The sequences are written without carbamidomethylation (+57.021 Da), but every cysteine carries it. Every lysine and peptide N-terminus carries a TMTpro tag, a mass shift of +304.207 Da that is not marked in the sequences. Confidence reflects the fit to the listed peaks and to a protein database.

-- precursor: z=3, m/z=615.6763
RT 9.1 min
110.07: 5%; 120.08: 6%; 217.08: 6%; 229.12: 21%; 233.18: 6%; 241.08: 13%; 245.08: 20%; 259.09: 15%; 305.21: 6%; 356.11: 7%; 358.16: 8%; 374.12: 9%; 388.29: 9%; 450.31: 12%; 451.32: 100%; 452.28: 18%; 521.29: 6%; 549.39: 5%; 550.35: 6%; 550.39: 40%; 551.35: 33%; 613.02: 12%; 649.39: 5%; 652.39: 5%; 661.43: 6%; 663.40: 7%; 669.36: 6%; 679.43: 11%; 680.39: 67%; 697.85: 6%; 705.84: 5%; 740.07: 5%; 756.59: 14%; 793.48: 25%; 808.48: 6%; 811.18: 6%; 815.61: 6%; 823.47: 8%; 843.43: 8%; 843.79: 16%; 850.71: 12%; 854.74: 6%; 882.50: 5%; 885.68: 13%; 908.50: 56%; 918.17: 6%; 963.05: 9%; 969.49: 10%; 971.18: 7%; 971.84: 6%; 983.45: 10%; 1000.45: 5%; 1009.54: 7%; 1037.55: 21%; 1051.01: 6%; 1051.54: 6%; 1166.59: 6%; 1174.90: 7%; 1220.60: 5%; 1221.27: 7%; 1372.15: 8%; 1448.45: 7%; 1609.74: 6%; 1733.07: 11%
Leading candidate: FVELDEEEVK (firm)
Mods: only the fixed ones
Chemical formula: C71[13C]14H135N13[15N]4O27
Theoretical neutral mass: 1844.0064 Da
Explained intensity: 62%
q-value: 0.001
Protein match: Bcl-2-like protein 13 (BCL2L13, Q9BXK5)
Protein positions: 377-386
Precursor neutral mass: 1844.007 Da
Termini: one end was not made by the enzyme
Order not shown by the fragments: none
Peak assignments: {"y1+": 451.32, "b3+": 680.39, "b5+": 908.50, "y2+": 550.39, "b2+": 551.35, "b4+": 793.48, "b6+": 1037.55, "internal VE": 229.12, "internal DE": 245.08, "b1+": 452.28, "internal EE": 259.09, "internal EE-H2O": 241.08, "y3+": 679.43, "internal DEE": 374.12, "internal ELD": 358.16, "internal DEE-H2O": 356.11, "a6+": 1009.54, "imm F": 120.08, "internal DE-CO": 217.08, "y4+": 808.48, "whole tag": 305.21, "b7+": 1166.59, "y3-H2O+": 661.43, "a3+": 652.39}

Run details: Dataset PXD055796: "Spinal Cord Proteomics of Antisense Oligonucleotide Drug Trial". Source organism: Homo sapiens. Sample details: run type: fraction series; material: spinal cord tissue; extract: high-pH reversed-phase peptide fraction; fraction: 56. Proteins were proteolysed with trypsin. Note that the data were acquired on Orbitrap Astral with HCD fragmentation.